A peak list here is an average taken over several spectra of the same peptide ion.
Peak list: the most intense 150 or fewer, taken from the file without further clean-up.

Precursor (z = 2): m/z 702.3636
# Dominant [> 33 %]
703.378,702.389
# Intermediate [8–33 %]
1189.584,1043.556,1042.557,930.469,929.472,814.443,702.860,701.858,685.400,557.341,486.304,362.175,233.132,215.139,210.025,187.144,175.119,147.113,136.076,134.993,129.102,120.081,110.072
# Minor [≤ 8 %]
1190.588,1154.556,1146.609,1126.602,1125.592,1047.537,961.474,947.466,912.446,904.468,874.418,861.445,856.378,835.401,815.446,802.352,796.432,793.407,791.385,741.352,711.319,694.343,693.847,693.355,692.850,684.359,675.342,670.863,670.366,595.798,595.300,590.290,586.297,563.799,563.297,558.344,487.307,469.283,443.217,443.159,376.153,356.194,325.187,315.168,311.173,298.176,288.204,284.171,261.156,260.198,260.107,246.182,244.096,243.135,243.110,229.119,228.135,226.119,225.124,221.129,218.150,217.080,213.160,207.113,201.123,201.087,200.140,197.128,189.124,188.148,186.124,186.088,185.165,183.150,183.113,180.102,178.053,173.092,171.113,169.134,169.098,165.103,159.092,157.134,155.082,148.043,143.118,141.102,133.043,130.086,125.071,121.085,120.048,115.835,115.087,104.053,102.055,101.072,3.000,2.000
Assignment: TLM(ox)LDEQAPTLR
Estimated confidence: 0.99
Formula: C59H102N16O21S
Intensity explained: 41%
Cleavages seen: 9 of 11
Stretches of unproven order: T1-L2, P9-T10
Fragment ions:
* 101.072 = immonium Q
* 102.055 = immonium E
* 104.053 = immonium M
* 141.102 = AP-28 internal
* 169.098 = AP internal
* 175.119 = y1
* 187.144 = a2
* 188.148 = a2 M+1
* 197.128 = b2-18
* 201.123 = LD-28 internal
* 215.139 = b2
* 229.119 = LD internal
* 288.204 = y2
* 298.176 = b3-64
* 362.175 = b3
* 376.153 = M(ox)LD internal
* 469.283 = y4-17
* 486.304 = y4
* 487.307 = y4 M+1
* 557.341 = y5
* 558.344 = y5 M+1
* 563.297 = y10-64^2
* 563.799 = y10-64^2 M+1
* 586.297 = y10-18^2
* 590.290 = b5
* 595.300 = y10^2
* 595.798 = y10^2 M+1
* 670.366 = parent-64^2
* 670.863 = parent-64^2 M+1
* 685.400 = y6
* 693.355 = parent-18^2
* 693.847 = parent-17^2
* 694.343 = parent-17^2 M+1
* 796.432 = y7-18
* 814.443 = y7
* 815.446 = y7 M+1
* 912.446 = y8-17
* 929.472 = y8
* 930.469 = y8 M+1
* 1042.557 = y9
* 1043.556 = y9 M+1
* 1125.592 = y10-64
* 1126.602 = y10-64 M+1
* 1189.584 = y10
* 1190.588 = y10 M+1

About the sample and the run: Sample species: Escherichia coli. Fragment ions were generated by HCD.